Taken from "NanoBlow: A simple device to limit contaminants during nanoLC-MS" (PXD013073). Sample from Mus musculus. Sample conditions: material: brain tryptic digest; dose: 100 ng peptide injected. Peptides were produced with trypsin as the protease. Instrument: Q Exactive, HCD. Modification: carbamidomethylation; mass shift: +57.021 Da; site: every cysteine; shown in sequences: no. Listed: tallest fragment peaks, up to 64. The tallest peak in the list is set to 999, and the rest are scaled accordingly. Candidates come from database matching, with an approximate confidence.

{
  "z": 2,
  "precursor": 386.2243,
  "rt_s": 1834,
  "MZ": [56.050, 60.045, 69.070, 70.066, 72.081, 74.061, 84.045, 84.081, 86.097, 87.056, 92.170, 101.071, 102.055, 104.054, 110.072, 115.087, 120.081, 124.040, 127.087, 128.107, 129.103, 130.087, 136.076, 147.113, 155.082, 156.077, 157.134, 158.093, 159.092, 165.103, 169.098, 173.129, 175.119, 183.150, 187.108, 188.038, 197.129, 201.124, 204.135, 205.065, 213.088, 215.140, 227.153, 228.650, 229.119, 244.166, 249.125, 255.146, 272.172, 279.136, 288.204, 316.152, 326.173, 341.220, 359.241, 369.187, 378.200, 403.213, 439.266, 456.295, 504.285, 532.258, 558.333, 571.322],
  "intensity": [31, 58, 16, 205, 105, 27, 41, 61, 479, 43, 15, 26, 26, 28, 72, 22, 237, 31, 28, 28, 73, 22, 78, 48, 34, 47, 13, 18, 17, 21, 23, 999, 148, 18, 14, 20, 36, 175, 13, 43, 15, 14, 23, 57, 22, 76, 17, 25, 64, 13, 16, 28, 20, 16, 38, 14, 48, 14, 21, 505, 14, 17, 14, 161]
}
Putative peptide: DLSIAPR
Confidence in the match: 0.30
Peak annotations: 60.045 imm. S, 70.066 imm. P, 86.097 imm. L/I, 158.093 y1-NH3+, 175.119 y1+, 201.124 a2+, 228.650 y4++, 229.119 b2+, 255.146 y2-NH3+, 272.172 y2+, 316.152 b3+, 439.266 y4-NH3+, 456.295 y4+